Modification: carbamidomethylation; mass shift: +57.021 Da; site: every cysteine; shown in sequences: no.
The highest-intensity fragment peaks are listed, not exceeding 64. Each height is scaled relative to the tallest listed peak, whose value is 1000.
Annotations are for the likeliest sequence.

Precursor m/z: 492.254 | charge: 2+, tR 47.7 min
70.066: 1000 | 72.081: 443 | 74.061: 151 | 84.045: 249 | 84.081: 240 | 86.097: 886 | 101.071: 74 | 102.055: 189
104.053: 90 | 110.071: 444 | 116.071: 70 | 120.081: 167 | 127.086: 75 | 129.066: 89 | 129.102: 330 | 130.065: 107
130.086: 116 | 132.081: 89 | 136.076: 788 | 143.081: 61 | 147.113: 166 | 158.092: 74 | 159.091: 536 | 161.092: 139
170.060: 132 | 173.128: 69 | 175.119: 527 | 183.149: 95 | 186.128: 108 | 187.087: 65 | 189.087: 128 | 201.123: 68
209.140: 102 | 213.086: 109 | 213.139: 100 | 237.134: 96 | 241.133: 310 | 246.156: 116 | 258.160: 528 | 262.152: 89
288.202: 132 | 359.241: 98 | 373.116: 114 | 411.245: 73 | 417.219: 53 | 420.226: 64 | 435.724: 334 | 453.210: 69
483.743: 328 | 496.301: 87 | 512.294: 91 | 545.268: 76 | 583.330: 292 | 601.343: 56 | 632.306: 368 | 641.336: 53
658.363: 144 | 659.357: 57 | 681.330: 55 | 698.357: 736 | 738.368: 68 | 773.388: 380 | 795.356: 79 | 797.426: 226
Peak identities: y1 +R (175.119); y2 +A (246.156); y3 +L (359.241); y4 +H (496.301); y5 +S (583.330); y6 +N[+0.9840] (698.357); y7 +V (797.426); y1-NH3 (158.092); y6-NH3 (681.330); a2 (258.160); prec-NH3^2 (483.743); internal N[+0.9840]SHL (453.210); immonium V (72.081); immonium L/I (86.097); immonium H (110.071); immonium W (159.091)
Peptide matches:
* WVN[+0.9840]SHLAR: very high
Mods: deamidation on N3 | Chemical formula: C44H66N14O12 | Calculated mass: 982.4985 Da | Matched intensity: 41% | Bonds covered: 7 of 7 | Neutral mass: 982.493 Da | Order taken from the database: none

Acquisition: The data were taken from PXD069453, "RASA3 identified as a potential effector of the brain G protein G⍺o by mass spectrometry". The sample originates from Mus musculus. The sample: material: whole brain lysate immunoprecipitate; treatment: anti-Gαo IP, GDP; dose: 100 µM nucleotide; extract: gel plug in-gel tryptic digest. The protein sample was treated with trypsin for digestion. The instrument in this experiment was Q Exactive Plus.